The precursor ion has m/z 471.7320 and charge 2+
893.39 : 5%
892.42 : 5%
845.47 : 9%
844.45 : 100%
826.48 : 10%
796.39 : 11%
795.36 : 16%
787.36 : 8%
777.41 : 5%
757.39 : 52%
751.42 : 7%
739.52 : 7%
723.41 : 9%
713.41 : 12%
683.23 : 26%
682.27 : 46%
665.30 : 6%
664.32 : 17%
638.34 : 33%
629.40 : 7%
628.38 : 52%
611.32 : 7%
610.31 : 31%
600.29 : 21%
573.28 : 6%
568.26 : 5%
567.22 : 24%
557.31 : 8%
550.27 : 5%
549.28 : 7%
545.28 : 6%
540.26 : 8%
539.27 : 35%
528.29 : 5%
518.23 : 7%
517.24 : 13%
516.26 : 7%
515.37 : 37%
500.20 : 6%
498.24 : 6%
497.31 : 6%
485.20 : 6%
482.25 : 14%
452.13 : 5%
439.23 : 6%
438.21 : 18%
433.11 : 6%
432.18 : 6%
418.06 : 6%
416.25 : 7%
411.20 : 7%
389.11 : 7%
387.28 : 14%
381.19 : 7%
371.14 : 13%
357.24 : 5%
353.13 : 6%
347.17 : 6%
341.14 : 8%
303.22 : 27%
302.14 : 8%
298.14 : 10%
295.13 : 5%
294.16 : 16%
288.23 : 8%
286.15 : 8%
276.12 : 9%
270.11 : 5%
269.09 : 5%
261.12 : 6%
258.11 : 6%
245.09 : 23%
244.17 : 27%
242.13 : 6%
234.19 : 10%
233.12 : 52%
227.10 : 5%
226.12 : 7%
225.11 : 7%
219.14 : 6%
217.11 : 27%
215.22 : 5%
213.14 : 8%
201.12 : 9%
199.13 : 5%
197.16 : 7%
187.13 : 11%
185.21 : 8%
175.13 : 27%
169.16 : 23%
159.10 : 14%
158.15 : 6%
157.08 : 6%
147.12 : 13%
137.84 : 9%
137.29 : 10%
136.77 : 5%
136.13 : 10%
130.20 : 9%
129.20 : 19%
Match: FIDEGSFK
Conf.: 0.99
Not ruled out: nothing close
PTMs: none
Elemental formula: C44H63N9O14
Precursor error: -0.0 ppm
Share of listed intensity explained: 21%
Species: Trichodesmium erythraeum
Precursor neutral mass: 941.449 Da
Order not shown by the fragments: none
Marked peaks: y1 = 147.12 | y2 = 294.16 | y3 = 381.19 | y4 = 438.21 | y5 = 567.22 | y6 = 682.27 | y7 = 795.36 | b2 = 261.12 | y2-H2O = 276.12 | y5-H2O = 549.28 | y6-H2O = 664.32 | y7-H2O = 777.41 | a2 = 233.12 | y4 M+1 = 439.23 | y5 M+1 = 568.26 | y6 M+1 = 683.23

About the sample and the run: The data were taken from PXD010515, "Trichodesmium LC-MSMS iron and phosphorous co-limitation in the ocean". Sample source (organism): Trichodesmium erythraeum IMS101. Sample conditions: strain: IMS101. Digest: trypsin. Instrument used: Orbitrap Fusion. Fragment m/z values are accurate only to about 0.5.